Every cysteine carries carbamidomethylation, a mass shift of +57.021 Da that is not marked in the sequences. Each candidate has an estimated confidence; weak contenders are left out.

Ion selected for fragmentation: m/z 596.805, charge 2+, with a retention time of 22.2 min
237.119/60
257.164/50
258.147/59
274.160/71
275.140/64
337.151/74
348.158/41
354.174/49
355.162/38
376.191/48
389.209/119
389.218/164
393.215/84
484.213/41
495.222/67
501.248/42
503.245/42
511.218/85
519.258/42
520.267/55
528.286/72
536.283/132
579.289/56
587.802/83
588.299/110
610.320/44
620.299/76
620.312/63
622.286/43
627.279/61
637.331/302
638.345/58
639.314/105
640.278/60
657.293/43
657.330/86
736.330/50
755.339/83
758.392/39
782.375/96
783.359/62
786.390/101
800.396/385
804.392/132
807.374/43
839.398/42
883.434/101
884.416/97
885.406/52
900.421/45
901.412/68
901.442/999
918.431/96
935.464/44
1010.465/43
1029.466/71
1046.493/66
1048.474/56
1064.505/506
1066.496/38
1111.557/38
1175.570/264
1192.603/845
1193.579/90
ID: KYTYTFNQK, secure
Molecular formula: C56H81N13O16
Matched intensity: 69%
Protein's organism: Chryseobacterium nematophagum
Precursor neutral mass: 1191.595 Da
Order taken from the database: none
Peak assignments: 389.218 [y3], 536.283 [y4], 637.331 [y5], 800.396 [y6], 901.442 [y7], 1064.505 [y8], 393.215 [b3], 657.330 [b5], 804.392 [b6], 918.431 [b7], 1046.493 [b8], 258.147 [y2-NH3], 519.258 [y4-NH3], 620.299 [y5-NH3], 782.375 [y6-H2O], 783.359 [y6-NH3], 883.434 [y7-H2O], 884.416 [y7-NH3], 275.140 [b2-NH3], 376.191 [b3-NH3], 639.314 [b5-H2O], 786.390 [b6-H2O], 900.421 [b7-H2O], 901.412 [b7-NH3], 1029.466 [b8-NH3], 587.802 [precursor-H2O^2+], 1192.603 [precursor], 588.299 [precursor-H2O^2+ 13C]

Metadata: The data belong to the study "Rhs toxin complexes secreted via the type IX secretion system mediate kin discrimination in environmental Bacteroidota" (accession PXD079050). Sample from Chryseobacterium nematophagum. Sample details: material: culture supernatant (secreted proteins); genotype: wild type; time: overnight culture; extract: TCA precipitation. The digestion used trypsin. Instrument = timsTOF HT.